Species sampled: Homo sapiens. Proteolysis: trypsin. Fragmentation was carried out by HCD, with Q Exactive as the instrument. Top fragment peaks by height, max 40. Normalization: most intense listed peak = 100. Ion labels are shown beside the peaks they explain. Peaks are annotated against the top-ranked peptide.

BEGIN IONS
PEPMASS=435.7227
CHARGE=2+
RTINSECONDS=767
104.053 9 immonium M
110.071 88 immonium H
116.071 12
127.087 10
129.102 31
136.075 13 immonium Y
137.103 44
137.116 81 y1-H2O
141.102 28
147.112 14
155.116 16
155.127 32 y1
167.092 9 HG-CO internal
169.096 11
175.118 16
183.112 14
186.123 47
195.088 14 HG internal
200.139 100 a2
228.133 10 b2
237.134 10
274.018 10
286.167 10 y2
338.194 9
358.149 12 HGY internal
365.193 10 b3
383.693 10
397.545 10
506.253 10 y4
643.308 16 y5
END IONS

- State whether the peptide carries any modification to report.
  Yes, it has a heavy SILAC label on K7.

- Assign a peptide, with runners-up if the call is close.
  {"NIHGYMK[Label:13C(6)15N(2)]": "95%"}